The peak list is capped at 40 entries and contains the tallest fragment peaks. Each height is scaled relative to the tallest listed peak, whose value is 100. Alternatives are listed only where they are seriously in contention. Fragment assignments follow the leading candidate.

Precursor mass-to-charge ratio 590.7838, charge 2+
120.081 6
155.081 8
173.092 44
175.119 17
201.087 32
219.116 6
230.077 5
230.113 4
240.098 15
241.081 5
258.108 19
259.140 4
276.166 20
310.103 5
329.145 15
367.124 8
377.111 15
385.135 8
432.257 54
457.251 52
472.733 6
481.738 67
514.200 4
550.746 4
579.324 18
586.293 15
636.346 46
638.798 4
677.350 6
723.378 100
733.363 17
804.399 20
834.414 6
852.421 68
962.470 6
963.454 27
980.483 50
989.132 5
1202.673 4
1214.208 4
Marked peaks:
y1: 175.119
y2: 276.166
y4: 432.257
y5: 579.324
y6: 636.346
y7: 723.378
y8: 852.421
y9: 980.483
b2: 201.087
b3: 329.145
y2-NH3: 259.140
y8-H2O: 834.414
y9-H2O: 962.470
y9-NH3: 963.454
y9-H2O^2: 481.738
a2: 173.092
internal EQ-CO: 230.113
internal EQ-H2O: 240.098
internal EQ: 258.108
F immonium: 120.081
Top candidate: AEQESGFGVTR
Match probability: 99%
Precursor error: +0.9 ppm | Explained intensity: 75% | Bonds covered: 8 of 10 | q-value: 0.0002 | Precursor neutral mass: 1179.553 Da | Residues whose order the peaks leave open: A1-E2, G8-V9
Probably mixed in: DNM(ox)AFEPGQR, charge 2, m/z 590.75; its peaks: b2 230.077, b3 377.111, y4 457.251, y5 586.293, y6 733.363, y7 804.399

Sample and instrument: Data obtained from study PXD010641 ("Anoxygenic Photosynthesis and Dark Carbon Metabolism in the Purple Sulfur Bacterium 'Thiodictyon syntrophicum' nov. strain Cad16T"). This one is from Candidatus Thiodictyon syntrophicum str. Cad16. Peptides were generated by digestion with trypsin. Acquisition: HCD on Q Exactive.